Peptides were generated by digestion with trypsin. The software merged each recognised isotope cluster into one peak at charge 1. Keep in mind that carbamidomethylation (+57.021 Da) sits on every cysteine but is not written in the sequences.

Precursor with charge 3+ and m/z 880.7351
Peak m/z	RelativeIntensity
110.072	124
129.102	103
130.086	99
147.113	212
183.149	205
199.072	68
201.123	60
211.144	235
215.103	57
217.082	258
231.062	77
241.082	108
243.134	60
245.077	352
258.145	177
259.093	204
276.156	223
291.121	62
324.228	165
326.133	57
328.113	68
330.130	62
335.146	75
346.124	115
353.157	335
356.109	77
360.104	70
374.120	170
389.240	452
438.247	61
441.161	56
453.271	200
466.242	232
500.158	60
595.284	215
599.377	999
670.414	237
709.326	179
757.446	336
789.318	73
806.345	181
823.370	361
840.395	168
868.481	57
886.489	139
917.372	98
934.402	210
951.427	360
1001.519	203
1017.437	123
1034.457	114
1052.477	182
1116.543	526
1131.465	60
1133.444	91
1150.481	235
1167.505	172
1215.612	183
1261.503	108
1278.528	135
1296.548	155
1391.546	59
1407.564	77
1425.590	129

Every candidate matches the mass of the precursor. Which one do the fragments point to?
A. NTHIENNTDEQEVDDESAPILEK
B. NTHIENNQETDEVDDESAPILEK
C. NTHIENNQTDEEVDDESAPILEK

(C)
For the b and y ions, the match counts are 17 for A, 18 for B and 20 for C.

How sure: 99%
Assigned peaks: 110.07 -> H immonium; 129.10 -> y1-H2O; 130.09 -> y1-NH3; 147.11 -> y1; 183.15 -> int PI-CO; 199.07 -> b2-NH3; 211.14 -> int PI; 215.10 -> int VD; 217.08 -> int TD; 231.06 -> int DD; 241.08 -> int EE-H2O; 243.13 -> int IE; 245.08 -> int DE; 258.15 -> y2-H2O; 259.09 -> int EE; 276.16 -> y2; 324.23 -> int PIL; 328.11 -> int TDE-H2O; 330.13 -> int VDD; 335.15 -> b3-H2O; 346.12 -> int TDE; 353.16 -> b3; 356.11 -> int DEE-H2O; 360.10 -> int DDE; 374.12 -> int DEE; 389.24 -> y3; 438.25 -> a4; 453.27 -> int PILE; 466.24 -> b4; 595.28 -> b5; 599.38 -> y5; 670.41 -> y6; 709.33 -> b6; 757.45 -> y7; 806.35 -> b7-NH3; 823.37 -> b7; 868.48 -> y8-H2O; 886.49 -> y8; 934.40 -> b8-NH3; 951.43 -> b8; 1001.52 -> y9; 1034.46 -> b9-H2O; 1052.48 -> b9; 1116.54 -> y10; 1150.48 -> b10-NH3; 1167.51 -> b10; 1215.61 -> y11; 1278.53 -> b11-H2O; 1296.55 -> b11; 1425.59 -> b12